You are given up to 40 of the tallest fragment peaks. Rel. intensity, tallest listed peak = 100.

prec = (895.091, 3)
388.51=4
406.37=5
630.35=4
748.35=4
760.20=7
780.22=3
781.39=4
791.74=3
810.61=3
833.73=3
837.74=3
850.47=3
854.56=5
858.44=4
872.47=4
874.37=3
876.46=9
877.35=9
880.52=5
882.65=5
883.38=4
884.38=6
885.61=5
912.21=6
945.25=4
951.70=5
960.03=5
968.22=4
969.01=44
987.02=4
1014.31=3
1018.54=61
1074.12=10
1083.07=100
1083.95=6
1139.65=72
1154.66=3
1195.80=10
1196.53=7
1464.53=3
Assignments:
m/z 854.56: y15++
m/z 912.21: y16++
m/z 969.01: y17++
m/z 1018.54: y18++
m/z 1083.07: y19++
m/z 1139.65: y20++
m/z 760.20: y20+++
m/z 1195.80: y21++
m/z 406.37: b3
m/z 960.03: y17-H2O++
m/z 1074.12: y19-H2O++
m/z 630.35: b5-H2O
Rank 1: EYIIEVNDSALTLMGDSQEEDRR
How sure: 90%
Molecular formula: C111H179N31O44S
Calculated monoisotopic mass: 2682.2443 Da
Backbone bonds with an ion: 7 of 22
Order not shown by the fragments: E1-Y2, S9-R23

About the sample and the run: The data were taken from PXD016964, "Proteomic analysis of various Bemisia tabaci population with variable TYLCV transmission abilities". Taxonomy: Bemisia tabaci. Adults ground in liquid nitrogen, TCA-acetone precipitation, urea solubilisation, DTT reduction, MMTS blocking, trypsin digestion, SPE desalting; nanoLC C18 on LTQ Orbitrap Velos, top-10 DDA, triplicate injections with blanks. Digestion: trypsin. Recorded on LTQ Orbitrap Velos. The fragment scans are low resolution (about ±0.5 m/z).